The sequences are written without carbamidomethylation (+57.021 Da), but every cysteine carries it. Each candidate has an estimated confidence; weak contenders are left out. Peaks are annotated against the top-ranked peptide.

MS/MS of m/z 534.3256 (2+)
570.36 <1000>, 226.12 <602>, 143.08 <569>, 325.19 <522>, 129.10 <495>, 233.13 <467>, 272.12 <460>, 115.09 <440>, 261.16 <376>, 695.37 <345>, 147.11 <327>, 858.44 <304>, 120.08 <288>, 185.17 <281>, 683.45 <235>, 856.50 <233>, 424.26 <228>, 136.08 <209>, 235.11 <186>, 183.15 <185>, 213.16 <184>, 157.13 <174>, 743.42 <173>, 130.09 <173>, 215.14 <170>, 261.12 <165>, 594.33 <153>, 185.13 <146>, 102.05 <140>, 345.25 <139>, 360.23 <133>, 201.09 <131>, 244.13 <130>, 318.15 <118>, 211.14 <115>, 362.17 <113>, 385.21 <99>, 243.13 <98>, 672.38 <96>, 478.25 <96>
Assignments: 147.11: y1 +K, 345.25: y3 +VV, 570.36: y5 +PQ, 683.45: y6 +I, 143.08: b2 +AA, 272.12: b3 +E, 385.21: b4 +I, 129.10: y1-H2O, 130.09: y1-NH3, 115.09: a2, 244.13: a3, 325.19: int PQV, 424.26: int PQVV, 102.05: Imm-E
Best match: AAEIIPQVVK
Certainty: 0.99
Other candidates: none in contention
Mods: none | Elemental formula: C49H86N12O14 | Matched intensity: 47% | Source protein: DNA ligase (ligA, Q8RI94) | Protein positions: 400-409
Likely interfering peptide: LPYTSFVNK/2 at m/z 534.79, with 211.14: b2, 261.16: y2, 360.23: y3, 594.33: y5, 695.37: y6, 858.44: y7

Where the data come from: Sample source (organism): Fusobacterium nucleatum subsp. nucleatum ATCC 23726. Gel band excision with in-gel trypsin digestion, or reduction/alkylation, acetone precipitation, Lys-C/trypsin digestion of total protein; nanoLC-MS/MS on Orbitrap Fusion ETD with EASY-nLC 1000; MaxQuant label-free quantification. Sample conditions: strain: ATCC 23726; material: cells; genome: NZ_CP028109.1. Peptides were generated by digestion with trypsin. MS/MS on Orbitrap Fusion, fragmentation by HCD.